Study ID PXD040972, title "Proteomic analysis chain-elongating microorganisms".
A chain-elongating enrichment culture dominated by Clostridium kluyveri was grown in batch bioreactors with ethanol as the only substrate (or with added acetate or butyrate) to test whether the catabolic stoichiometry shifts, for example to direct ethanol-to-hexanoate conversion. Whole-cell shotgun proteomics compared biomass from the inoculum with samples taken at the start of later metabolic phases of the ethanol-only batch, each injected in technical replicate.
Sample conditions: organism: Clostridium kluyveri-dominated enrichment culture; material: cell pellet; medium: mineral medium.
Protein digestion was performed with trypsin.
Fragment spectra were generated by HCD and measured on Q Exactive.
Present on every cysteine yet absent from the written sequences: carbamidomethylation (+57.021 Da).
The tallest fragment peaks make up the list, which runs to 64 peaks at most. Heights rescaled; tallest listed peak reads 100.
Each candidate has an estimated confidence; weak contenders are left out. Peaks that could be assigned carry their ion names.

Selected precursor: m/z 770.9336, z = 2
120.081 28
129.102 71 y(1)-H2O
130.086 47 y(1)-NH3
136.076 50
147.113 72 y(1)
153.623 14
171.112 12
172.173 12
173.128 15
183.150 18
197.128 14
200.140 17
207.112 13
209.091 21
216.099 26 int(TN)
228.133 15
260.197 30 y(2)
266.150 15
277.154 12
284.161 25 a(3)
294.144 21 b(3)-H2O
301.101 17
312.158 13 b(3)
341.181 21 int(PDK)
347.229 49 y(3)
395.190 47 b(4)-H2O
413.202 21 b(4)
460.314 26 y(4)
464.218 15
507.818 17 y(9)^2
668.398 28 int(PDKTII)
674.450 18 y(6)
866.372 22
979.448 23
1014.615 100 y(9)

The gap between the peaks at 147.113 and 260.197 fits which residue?
Here the gap is 113.084, a match for leucine or isoleucine (L/I) with its residue mass of 113.084.

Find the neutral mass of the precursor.
1539.853 Da, the result of (m/z minus 1.00728) times 2.

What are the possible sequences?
{"[-17.0265]-QSITNPDKTIISIK": "firm, 99%"}

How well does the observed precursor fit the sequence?
The calculated value is m/z 770.9327, and the resulting error is +1.2 ppm.

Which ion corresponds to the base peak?
m/z 1014.615 is y(9): the last 9 residues (PDKTIISIK), charge 1+.

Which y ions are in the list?
y1, y2, y3, y4, y6 and y9.

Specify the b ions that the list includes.
b3 and b4.